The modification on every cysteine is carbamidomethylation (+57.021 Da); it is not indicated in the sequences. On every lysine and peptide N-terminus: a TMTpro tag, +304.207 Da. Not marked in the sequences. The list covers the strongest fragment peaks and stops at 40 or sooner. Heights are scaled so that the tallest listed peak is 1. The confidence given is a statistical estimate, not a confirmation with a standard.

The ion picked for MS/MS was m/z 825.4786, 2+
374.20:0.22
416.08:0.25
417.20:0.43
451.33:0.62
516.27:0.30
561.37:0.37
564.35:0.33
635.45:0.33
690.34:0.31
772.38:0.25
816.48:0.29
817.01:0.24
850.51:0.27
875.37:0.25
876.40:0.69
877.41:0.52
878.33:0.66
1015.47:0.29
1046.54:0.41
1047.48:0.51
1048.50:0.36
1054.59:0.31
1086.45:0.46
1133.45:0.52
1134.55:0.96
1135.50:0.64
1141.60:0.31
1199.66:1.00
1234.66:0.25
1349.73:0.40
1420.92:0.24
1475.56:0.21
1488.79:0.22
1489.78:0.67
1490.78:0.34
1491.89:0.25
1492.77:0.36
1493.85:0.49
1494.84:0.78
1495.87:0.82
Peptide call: GFSGFSQALK
How sure: 99%
Modifications: only the fixed ones; Calculated mass: 1648.9434 Da; Error: -0.4 ppm; Intensity explained: 26%; Bond coverage: 6 of 9; Precursor neutral mass: 1648.943 Da
Interpreted peaks: 451.33 = y1; 564.35 = y2; 635.45 = y3; 772.38 = a5; 816.48 = precursor-18^2; 850.51 = y5; 1015.47 = b7; 1054.59 = y7; 1086.45 = b8; 1141.60 = y8; 1199.66 = b9

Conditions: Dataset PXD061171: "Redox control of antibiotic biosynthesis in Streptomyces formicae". The sample was sourced from Streptomyces formicae. Experimental condition: material: whole-cell biomass; medium: SFM agar; time: 5 days growth. Proteins were cut into peptides with trypsin. Precursors were fragmented using CID; instrument: Orbitrap Eclipse. Fragment m/z values are accurate only to about 0.5.